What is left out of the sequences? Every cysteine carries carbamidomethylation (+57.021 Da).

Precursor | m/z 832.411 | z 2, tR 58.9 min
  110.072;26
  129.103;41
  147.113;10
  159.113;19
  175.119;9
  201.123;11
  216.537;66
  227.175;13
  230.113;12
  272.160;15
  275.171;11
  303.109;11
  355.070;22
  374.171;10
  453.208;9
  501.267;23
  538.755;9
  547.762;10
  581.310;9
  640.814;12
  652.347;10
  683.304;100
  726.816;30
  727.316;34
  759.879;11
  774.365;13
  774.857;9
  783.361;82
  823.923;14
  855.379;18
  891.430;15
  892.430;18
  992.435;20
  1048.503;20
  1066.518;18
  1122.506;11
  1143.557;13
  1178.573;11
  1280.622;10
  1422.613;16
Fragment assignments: 175.12 [y1], 891.43 [y8], 1178.57 [y11], 1422.61 [y13]
Peptide call: KIDESSLTGESDQVR 80%

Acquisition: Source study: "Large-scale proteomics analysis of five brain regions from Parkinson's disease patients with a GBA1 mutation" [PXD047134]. The sample was prepared from Homo sapiens. Conditions of this sample: material: brain tissue; clinical group: idiopathic Parkinson's disease. Protein cleavage by trypsin. Instrument used: Q Exactive HF. Fragmentation used: HCD.